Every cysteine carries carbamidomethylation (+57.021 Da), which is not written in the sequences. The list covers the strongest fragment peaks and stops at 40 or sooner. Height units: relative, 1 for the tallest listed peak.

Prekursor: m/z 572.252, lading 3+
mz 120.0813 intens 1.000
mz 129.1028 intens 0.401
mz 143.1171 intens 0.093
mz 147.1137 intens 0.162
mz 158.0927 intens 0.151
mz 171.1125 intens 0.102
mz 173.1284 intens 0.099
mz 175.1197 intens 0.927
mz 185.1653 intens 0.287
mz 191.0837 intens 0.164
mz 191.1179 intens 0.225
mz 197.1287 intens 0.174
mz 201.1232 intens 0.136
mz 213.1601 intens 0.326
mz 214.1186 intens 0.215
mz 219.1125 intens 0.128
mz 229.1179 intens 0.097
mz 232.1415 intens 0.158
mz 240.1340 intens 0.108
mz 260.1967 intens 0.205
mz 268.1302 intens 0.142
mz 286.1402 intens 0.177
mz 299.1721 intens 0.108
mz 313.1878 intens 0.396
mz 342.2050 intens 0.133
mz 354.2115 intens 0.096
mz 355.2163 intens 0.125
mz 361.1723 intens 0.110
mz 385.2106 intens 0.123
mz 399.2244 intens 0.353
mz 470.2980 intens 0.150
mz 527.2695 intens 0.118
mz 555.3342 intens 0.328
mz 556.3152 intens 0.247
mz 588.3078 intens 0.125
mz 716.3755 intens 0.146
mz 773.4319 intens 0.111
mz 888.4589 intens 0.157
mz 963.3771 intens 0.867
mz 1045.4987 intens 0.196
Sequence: FAGFNSKPCACQDGR
Reliability: 90%
Modifications: only the fixed ones; Elemental formula: C71H107N23O23S2; Theoretical neutral mass: 1713.7352 Da; Share of listed intensity explained: 41%; Bonds covered: 4 of 14; Species: Streptomyces rimosus; Order not fixed by the main ion series: F1-A2, G3-K7, P8-D13
Explained peaks: [(120.0813, "imm. F"), (158.0927, "y1-NH3"), (175.1197, "y1"), (191.1179, "a2"), (219.1125, "b2"), (232.1415, "y2"), (313.1878, "internal SKP"), (963.3771, "y8")]

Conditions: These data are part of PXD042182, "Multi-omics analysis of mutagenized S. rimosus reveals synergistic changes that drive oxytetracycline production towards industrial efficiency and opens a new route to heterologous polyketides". Material from Streptomyces rimosus subsp. rimosus was analysed. Conditions of this sample: material: cells. Proteolytic enzyme: trypsin. MS used: Q Exactive HF. Charge deconvolution was applied to those fragments whose charge was readable.